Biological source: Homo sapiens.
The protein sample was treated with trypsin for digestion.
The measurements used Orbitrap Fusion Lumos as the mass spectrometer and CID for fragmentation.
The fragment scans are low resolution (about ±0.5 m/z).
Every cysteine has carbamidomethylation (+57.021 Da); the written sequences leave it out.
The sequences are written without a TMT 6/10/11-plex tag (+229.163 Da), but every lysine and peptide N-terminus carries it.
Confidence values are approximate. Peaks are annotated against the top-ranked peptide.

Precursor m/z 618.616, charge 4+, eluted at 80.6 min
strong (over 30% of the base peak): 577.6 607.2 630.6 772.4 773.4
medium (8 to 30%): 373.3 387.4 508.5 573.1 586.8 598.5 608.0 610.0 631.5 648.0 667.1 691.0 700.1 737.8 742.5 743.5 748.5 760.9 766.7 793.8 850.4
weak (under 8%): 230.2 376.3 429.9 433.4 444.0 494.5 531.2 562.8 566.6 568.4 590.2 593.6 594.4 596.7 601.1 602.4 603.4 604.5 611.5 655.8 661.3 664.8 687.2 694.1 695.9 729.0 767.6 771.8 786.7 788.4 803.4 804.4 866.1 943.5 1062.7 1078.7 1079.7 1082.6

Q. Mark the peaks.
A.
387.4: b3++
508.5: b5++
573.1: b6++
577.6: b9+++
607.2: y9++
610.0: b10+++ or y14+++
630.6: b7++
648.0: b11+++
667.1: b12+++
687.2: b8++
700.1: b13+++
729.0: y11++
737.8: b14+++
742.5: y7+
743.5: y7+ iso1
766.7: b15+++
793.8: y12++
850.4: y13++

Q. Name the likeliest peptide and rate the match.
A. KGEIEEDLKPNGVLSR
Est. probability: 99%

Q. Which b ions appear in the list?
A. b3, b5, b6, b7, b8, b9, b11, b12, b13, b14 and b15.

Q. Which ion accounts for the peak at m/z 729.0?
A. That peak, m/z 729.0, is y11++: the last 11 residues (EDLKPNGVLSR), charge 2+.

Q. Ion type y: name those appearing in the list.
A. y7, y9, y11, y12 and y13.

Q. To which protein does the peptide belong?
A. Probable JmjC domain-containing histone demethylation protein 2C (JMJD1C, Q15652), residues 1661 to 1676.